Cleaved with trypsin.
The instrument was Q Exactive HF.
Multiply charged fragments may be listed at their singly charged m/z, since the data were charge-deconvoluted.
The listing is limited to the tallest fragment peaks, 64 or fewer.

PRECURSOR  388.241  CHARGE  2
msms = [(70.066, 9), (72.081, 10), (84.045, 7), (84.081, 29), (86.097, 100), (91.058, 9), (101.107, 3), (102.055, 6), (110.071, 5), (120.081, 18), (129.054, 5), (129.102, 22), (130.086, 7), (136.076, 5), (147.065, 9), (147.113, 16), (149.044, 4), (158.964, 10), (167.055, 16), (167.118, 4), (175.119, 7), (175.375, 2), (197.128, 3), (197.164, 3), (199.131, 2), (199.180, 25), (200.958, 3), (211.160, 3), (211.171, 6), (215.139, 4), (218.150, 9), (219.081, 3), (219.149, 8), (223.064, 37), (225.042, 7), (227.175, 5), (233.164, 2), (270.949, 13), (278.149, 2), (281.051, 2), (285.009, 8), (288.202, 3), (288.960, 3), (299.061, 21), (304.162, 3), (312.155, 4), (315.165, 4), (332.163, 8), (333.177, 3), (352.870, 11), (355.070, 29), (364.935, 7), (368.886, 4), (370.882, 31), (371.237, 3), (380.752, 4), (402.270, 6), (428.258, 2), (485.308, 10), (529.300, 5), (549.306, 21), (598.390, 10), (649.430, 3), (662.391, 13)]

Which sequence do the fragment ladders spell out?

A neutral mass of 774.467 Da follows from the precursor at m/z 388.241 with charge 2+.

The y ions, taken from the C-terminus, build up from water plus a proton (19.018):
y1 147.113: +128.095 = K
y2 218.150: +71.037 = A
y4 402.270: +184.120 = possibly A + L/I
y5 549.306: +147.036 = M(+15.99)
y6 662.391: +113.085 = L/I
MH+ - last y ion: 113.08 = L/I

These steps get as far as LLM[+15.9949]<184.120>AK, leaving the gaps open. Read L as L or I.

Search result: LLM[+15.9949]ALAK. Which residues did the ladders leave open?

Gap 184.120 -> AL (184.121)
Its calculated mass is 774.467 Da, and the precursor gives 774.467.

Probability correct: 99%
Fragment ions: 84.08 = imm(K-NH3), 86.10 = imm(L/I), 101.11 = imm(K), 129.10 = y1-H2O, 130.09 = y1-NH3, 147.11 = y1, 199.18 = a2, 218.15 = y2, 227.18 = b2, 332.16 = internal LM[+15.9949]A, 402.27 = y4, 485.31 = y5-CH4SO, 549.31 = y5, 598.39 = y6-CH4SO, 662.39 = y6